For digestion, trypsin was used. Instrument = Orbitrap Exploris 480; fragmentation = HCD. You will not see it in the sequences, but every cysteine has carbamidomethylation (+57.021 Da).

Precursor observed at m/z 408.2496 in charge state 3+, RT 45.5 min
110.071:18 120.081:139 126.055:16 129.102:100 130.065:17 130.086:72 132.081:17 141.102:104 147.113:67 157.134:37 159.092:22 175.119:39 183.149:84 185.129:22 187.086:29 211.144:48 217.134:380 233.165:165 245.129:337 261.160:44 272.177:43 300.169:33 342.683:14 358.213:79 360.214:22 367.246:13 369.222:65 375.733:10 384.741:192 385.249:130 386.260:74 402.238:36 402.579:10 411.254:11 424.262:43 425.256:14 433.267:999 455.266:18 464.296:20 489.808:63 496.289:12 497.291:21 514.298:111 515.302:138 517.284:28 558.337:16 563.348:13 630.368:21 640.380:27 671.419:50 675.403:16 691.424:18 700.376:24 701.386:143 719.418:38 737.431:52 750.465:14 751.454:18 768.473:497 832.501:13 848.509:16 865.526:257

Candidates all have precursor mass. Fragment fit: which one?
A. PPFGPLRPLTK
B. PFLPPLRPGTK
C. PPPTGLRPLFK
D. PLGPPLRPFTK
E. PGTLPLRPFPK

B; PFLPPLRPGTK. Matching b and y ions: 2 for A, 14 for B, 4 for C, 3 for D and 3 for E.

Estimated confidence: 99%
Annotation: 120.081 -> Imm-F | 129.102 -> y1-H2O | 130.086 -> y1-NH3 | 147.113 -> y1 | 183.149 -> internal LP-CO | 211.144 -> internal LP | 217.134 -> a2 | 233.165 -> internal FL-CO | 245.129 -> b2 | 261.160 -> internal FL | 358.213 -> b3 | 367.246 -> internal PLR | 375.733 -> y7-H2O 2+ | 384.741 -> y7 2+ | 402.238 -> y4 | 411.254 -> b7 2+ | 424.262 -> y8-H2O 2+ | 433.267 -> y8 2+ | 455.266 -> b4 | 464.296 -> internal PPLR | 489.808 -> y9 2+ | 558.337 -> y5 | 563.348 -> y10 2+ | 671.419 -> y6 | 750.465 -> y7-H2O | 751.454 -> y7-NH3 | 768.473 -> y7 | 865.526 -> y8